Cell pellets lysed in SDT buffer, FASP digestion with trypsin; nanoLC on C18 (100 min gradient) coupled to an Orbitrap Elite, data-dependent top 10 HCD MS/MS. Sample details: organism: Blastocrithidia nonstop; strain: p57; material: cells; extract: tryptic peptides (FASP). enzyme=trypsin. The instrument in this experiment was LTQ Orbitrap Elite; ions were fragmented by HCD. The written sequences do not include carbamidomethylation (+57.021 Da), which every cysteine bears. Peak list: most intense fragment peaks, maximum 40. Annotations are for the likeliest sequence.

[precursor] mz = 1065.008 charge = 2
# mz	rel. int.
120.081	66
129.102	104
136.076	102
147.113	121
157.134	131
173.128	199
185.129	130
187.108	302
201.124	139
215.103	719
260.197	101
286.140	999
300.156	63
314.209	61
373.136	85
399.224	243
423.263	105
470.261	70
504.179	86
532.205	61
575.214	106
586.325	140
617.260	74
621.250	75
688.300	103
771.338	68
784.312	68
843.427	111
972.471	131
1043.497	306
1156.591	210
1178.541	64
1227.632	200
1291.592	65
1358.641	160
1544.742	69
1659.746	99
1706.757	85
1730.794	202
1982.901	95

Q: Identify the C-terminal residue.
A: Lysine, written K.

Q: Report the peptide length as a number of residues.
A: It contains 19 residues.

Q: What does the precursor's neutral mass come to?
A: (m/z − 1.00728) × 2 = 2128.001 Da.

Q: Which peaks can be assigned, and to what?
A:
147.113  y1
260.197  y2
423.263  y3
586.325  y4
843.427  y6
972.471  y7
1043.497  y8
1156.591  y9
1227.632  y10
1544.742  y13
1659.746  y14
1730.794  y15
215.103  b2
286.140  b3
399.224  b4
470.261  b5
1706.757  b16
1982.901  b18
129.102  y1-H2O
187.108  a2
157.134  int. AI-CO
185.129  int. AI
300.156  int. IAD
373.136  int. ADGE
136.076  imm(Y)

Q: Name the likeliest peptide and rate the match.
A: DVAIADGEMAIAEEQYYIK
Conf.: 99%

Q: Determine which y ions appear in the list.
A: y1, y2, y3, y4, y6, y7, y8, y9, y10, y13, y14 and y15.

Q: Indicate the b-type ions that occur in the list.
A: b2, b3, b4, b5, b16 and b18.

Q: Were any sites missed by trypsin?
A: No.

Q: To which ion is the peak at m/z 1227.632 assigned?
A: m/z 1227.632: y10, the last 10 residues (AIAEEQYYIK), charge 1+.